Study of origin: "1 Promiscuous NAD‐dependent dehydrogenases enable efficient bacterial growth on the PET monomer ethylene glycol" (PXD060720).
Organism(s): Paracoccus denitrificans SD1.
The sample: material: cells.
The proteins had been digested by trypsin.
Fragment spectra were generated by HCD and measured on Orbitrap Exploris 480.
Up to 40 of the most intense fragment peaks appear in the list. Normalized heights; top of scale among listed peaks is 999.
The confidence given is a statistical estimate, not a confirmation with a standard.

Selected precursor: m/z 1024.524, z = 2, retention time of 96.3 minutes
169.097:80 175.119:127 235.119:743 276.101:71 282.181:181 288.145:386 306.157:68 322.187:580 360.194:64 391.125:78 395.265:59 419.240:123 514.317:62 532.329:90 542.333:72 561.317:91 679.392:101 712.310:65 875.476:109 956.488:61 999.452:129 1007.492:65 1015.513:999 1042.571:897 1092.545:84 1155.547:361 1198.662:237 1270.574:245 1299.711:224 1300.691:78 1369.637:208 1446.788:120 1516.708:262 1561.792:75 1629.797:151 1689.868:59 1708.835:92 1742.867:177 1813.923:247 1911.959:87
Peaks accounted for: internal-PA at 169.10 | y1 at 175.12 | b2 at 235.12 | internal-GSM at 276.10 | internal-PAL at 282.18 | b3-H2O at 288.15 | b3 at 306.16 | y2 at 322.19 | internal-GSMD at 391.13 | internal-PALL at 395.27 | b4 at 419.24 | b5-H2O at 514.32 | b5 at 532.33 | internal-PALLF at 542.33 | b6 at 679.39 | y6 at 712.31 | b8-H2O at 875.48 | y9 at 999.45 | parent-H2O^2 at 1015.51 | y11 at 1155.55 | y12 at 1270.57 | y13 at 1369.64 | y14 at 1516.71 | y15 at 1629.80 | b17-H2O at 1708.84 | y16 at 1742.87 | y17 at 1813.92
Top hit: HPALLFVDGVSSIGSMDFR [strong, 90%]
Mods: none
Monoisotopic mass: 2047.0197 Da
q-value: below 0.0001
Protein match: L-aspartate--glyoxylate aminotransferase (bhcA, A1B8Z3)
Protein's organism: Paracoccus denitrificans
Order taken from the database: H1-P2, G9-V10, S11-I13, G14-D17